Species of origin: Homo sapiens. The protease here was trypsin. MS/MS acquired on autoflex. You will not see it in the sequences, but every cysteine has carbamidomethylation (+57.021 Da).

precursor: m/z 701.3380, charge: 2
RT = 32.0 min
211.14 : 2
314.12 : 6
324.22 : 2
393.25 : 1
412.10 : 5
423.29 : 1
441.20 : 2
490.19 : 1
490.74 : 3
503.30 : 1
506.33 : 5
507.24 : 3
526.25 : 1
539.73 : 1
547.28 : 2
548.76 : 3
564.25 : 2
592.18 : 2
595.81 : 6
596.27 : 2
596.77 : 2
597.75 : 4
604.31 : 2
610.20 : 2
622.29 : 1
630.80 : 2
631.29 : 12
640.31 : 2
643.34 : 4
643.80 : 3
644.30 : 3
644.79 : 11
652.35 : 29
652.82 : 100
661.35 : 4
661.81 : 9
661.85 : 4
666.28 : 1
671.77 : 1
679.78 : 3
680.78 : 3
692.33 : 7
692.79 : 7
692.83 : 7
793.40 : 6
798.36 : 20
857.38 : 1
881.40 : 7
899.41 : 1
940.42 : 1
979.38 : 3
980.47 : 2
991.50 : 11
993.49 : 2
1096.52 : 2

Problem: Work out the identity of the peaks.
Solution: {"564.25": "y4", "798.36": "y6 +PH", "979.38": "y7 +T[Phospho]", "490.19": "y7^2+", "539.73": "y8^2+ +V", "596.27": "y9^2+ +L", "644.79": "y10^2+ +P", "211.14": "b2 +LP", "324.22": "b3 +L", "423.29": "b4 +V", "604.31": "b5 +T[Phospho]", "881.40": "y7-H3PO4", "441.20": "y7-H3PO4^2+", "980.47": "y8-H3PO4", "490.74": "y8-H3PO4^2+", "547.28": "y9-H3PO4^2+", "595.81": "y10-H3PO4^2+", "506.33": "b5-H3PO4", "652.35": "precursor-H3PO4^2+", "692.33": "precursor-H2O^2+", "596.77": "y9^2+ M+1", "692.83": "precursor-H2O^2+ M+1"}

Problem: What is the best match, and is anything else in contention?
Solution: LPLVT[Phospho]PHTQCR (confident, 99%)